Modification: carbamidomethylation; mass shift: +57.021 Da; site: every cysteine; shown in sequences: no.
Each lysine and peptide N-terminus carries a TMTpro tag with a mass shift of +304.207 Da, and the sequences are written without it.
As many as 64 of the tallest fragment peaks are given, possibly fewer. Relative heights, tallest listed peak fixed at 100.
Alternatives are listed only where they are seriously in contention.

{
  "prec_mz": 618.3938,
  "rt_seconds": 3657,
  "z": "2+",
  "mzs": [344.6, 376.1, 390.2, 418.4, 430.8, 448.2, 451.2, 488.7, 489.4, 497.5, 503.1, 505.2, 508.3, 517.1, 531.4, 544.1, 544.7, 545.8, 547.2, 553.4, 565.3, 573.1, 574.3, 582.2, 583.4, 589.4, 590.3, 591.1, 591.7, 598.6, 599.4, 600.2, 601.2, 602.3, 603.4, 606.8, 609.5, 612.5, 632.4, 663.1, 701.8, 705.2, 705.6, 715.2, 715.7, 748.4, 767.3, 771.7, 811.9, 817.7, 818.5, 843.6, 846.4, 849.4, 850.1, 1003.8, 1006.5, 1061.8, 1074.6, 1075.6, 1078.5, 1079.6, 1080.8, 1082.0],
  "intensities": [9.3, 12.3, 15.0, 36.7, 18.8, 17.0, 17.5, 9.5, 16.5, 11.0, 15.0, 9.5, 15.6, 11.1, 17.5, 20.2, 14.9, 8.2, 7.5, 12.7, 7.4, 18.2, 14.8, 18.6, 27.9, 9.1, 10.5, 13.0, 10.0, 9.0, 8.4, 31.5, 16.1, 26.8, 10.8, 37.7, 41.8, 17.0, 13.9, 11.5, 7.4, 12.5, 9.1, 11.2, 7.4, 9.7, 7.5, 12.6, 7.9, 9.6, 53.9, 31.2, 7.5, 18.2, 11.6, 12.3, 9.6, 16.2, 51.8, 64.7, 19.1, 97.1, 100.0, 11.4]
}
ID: LLALQFAR
Probability correct: 95%
Elemental formula: C52[13C]7H99N13[15N]2O13
Precursor mass error: +0.7 ppm
Bond coverage: 4 of 7
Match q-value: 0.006
Measured neutral mass: 1234.773 Da
Residues the ladder does not order: A3-Q5, F6-A7
Interpreted peaks: 818.5 -> y7, 609.5 -> precursor-H2O 2+, 418.4 -> b1, 843.6 -> b5, 531.4 -> b2, 1061.8 -> b7, 390.2 -> a1

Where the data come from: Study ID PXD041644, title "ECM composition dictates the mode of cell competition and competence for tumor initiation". The sample derives from Mus musculus. Conditions of this sample: material: dermis. The digesting enzyme was trypsin. These are CID spectra acquired on Orbitrap Fusion Lumos. The fragment scans are low resolution (about ±0.5 m/z).